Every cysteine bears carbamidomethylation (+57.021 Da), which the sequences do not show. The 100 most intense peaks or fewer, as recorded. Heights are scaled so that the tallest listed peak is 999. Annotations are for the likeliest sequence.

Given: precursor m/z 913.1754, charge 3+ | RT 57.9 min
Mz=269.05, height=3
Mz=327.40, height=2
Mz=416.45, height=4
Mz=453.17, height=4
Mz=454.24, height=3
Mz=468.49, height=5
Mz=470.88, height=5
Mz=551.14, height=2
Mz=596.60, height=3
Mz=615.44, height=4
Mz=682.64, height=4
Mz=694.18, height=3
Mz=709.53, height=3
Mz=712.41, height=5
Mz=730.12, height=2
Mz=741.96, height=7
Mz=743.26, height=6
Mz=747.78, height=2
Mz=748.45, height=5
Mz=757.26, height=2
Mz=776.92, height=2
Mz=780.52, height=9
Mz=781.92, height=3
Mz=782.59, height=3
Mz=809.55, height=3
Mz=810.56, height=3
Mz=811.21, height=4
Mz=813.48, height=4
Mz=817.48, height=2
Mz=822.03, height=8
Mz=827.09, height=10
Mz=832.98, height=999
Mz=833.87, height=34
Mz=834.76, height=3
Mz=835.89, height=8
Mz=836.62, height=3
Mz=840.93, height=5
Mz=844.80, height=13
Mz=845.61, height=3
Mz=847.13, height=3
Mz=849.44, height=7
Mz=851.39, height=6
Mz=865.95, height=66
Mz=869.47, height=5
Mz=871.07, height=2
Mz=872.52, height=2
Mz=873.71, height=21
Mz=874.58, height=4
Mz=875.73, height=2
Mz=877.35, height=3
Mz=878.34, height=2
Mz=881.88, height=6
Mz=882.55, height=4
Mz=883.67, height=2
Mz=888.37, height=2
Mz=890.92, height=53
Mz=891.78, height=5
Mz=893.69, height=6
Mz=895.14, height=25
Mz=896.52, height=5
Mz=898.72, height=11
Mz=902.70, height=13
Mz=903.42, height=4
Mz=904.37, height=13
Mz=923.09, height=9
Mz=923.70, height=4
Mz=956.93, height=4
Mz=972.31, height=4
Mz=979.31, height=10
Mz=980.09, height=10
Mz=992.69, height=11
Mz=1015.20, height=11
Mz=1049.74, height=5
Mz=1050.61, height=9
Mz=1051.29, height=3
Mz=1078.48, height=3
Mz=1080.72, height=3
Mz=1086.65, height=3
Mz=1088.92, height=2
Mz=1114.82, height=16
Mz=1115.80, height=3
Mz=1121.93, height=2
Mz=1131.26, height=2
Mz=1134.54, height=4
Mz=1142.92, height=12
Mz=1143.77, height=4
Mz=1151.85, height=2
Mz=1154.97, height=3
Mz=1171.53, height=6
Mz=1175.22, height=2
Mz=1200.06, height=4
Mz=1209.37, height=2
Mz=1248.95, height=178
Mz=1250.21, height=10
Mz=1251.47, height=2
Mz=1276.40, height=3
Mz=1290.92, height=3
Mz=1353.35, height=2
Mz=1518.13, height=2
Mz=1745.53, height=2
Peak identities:
  832.98 y29+++
  865.95 y30+++
  873.71 y19++
  1248.95 y29++
Assignment: AAVPGGGGAAALVGAVGTALAGMVGNLTTGKK
Match confidence: about even, 60%
Next best: something else (about even, 40%)
Observed mass: 2736.504 Da

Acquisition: Organisms in this study: Acetobacterium wieringae and Anaerotignum neopropionicum DSM 3847. Recorded for this sample: strain: Acetobacterium wieringae strain JM + Anaerotignum neopropionicum DSM 3847; material: cell pellet; treatment: carbon monoxide with 20 mM acetate; medium: basal medium with 1 mM formate, 0.1 g/L yeast extract, 20 mM acetate, CO/N2/CO2 (50:30:20) headspace; time: day 4; extract: SDS lysate, in-gel trypsin digest; fraction: gel slice 2. Protease for the digest: trypsin. The instrument was LTQ Orbitrap, and the fragmentation method was CID. MS2 resolution: low (0.5 m/z tolerance).